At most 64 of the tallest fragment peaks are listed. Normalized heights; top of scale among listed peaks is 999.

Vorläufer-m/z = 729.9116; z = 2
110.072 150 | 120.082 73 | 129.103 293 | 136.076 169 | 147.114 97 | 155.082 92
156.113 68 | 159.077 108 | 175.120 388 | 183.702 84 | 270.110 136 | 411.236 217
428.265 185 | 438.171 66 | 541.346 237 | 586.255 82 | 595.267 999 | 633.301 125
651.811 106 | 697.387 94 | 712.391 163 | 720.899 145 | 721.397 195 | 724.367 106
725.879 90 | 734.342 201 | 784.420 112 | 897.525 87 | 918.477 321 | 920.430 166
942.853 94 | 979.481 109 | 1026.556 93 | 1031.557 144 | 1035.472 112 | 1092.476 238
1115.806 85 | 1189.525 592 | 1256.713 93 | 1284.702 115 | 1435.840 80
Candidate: IYRELNEIPGVR
Probability correct: 0.99
Other candidates: none
PTMs: none
Calculated mass: 1457.7991 Da
Precursor error: +6.6 ppm
Explained intensity: 35%
Backbone bonds with an ion: 6 of 11
Source protein: Histidinol-phosphate aminotransferase (hisC, A0A8S0W986)
Taxon: Acididesulfobacillus acetoxydans
Interpreted peaks:
110.072 150 [n/a] | 120.082 73 [n/a] | 129.103 293 [n/a] | 136.076 169 [Imm-Y] | 147.114 97 [n/a] | 155.082 92 [n/a]
156.113 68 [n/a] | 159.077 108 [n/a] | 175.120 388 [y(1)] | 183.702 84 [n/a] | 270.110 136 [n/a] | 411.236 217 [y(4)-NH3]
428.265 185 [y(4)] | 438.171 66 [n/a] | 541.346 237 [y(5)] | 586.255 82 [n/a] | 595.267 999 [n/a] | 633.301 125 [n/a]
651.811 106 [n/a] | 697.387 94 [n/a] | 712.391 163 [n/a] | 720.899 145 [parent-H2O²⁺] | 721.397 195 [parent-NH3²⁺] | 724.367 106 [n/a]
725.879 90 [n/a] | 734.342 201 [n/a] | 784.420 112 [y(7)] | 897.525 87 [y(8)] | 918.477 321 [b(7)] | 920.430 166 [n/a]
942.853 94 [n/a] | 979.481 109 [n/a] | 1026.556 93 [y(9)] | 1031.557 144 [b(8)] | 1035.472 112 [n/a] | 1092.476 238 [n/a]
1115.806 85 [n/a] | 1189.525 592 [n/a] | 1256.713 93 [a(11)] | 1284.702 115 [b(11)] | 1435.840 80 [n/a]
Probably mixed in: SALPGDWTGESGQR (2+, m/z 730.85): b(2) 159.077, y(6) 633.301, y(7) 734.342, y(8) 920.430, y(10) 1092.476, y(11) 1189.525

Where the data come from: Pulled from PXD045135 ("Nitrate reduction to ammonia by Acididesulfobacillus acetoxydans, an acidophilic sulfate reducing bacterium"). Taxonomy: Acididesulfobacillus acetoxydans. Experimental condition: strain: DSM 29876; material: cells; medium: anoxic basal medium with glycerol and yeast extract; time: mid-exponential phase; treatment: nitrate as electron acceptor (20 mM nitrate). Protease: trypsin. The instrument in this experiment was Orbitrap Exploris 480; ions were fragmented by HCD.